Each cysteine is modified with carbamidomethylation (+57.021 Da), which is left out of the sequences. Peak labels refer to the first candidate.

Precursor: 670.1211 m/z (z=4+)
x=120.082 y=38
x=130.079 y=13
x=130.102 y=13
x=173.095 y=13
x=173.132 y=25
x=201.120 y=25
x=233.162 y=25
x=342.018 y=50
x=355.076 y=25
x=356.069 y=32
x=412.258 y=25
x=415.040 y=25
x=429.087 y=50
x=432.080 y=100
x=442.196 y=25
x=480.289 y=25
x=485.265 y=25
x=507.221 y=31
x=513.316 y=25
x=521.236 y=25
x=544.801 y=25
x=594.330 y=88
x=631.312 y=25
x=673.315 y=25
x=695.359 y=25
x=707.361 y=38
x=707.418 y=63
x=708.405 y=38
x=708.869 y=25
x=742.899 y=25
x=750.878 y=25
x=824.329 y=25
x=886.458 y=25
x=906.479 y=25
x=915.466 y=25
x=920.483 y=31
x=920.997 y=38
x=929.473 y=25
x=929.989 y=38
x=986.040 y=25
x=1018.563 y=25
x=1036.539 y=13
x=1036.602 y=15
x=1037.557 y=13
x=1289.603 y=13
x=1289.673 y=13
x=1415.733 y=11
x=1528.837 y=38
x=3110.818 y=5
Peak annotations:
120.08 → imm F
233.16 → a2
412.26 → int LLNA
480.29 → y4
594.33 → y5
707.42 → y6
920.48 → b15-18(2+)
921.00 → b15-17(2+)
929.47 → b15(2+)
986.04 → b16(2+)
1018.56 → y9-18
1415.73 → b11
1528.84 → b12
What it could be:
1. IFDEEKQKHFILLESLLNAVYK	0.90
PTMs: none
Elemental formula: C126H197N29O35
Calculated monoisotopic mass: 2676.4527 Da
Precursor mass error: +1.0 ppm
Share of listed intensity explained: 32%
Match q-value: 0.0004

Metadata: Protein digestion was performed with trypsin. What were the spectra measured on? TripleTOF 6600+.